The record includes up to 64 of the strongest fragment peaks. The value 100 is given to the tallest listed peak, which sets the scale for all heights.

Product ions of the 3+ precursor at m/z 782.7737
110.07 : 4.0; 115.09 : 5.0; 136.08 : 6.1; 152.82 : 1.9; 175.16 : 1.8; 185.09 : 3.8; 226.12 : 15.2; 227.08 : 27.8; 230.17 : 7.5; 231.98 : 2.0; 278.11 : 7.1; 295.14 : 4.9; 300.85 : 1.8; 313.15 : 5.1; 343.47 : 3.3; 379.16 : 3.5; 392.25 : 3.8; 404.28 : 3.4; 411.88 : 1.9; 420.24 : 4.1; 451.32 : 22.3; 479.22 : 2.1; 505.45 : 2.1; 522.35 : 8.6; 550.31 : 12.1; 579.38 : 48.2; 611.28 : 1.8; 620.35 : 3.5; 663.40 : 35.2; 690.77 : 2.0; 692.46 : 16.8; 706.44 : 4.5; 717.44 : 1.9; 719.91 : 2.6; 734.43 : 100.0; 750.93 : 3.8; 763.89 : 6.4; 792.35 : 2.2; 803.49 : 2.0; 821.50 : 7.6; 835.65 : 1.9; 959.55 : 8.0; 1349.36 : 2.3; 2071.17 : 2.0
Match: (tmtpro)-SSALAPQSTTNYEIGAK(tmtpro)
ID confidence: fairly high, 90%
PTMs: a TMTpro tag on the N-terminus and a TMTpro tag on K17
Molecular formula: C90[13C]14H170N22[15N]4O34
Mass error: +11.4 ppm
Share of listed intensity explained: 75%
Backbone bonds with an ion: 10 of 16
Labelled peaks: b5 (734.43), y3 (579.38), b4 (663.40), y1 (451.32), y4 (692.46), PQ internal (226.12), b3 (550.31), y2 (522.35), b7 (959.55), y5 (821.50), NY internal (278.11), immonium Y (136.08), PQS internal (313.15), PQS-H2O internal (295.14), a5 (706.44), b1 (392.25), TNY internal (379.16), y5-H2O (803.49)

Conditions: Protease: trypsin. Note that the instrument was Orbitrap Exploris 480. Processing: isotope clusters collapsed and converted to charge 1; other peaks left as measured.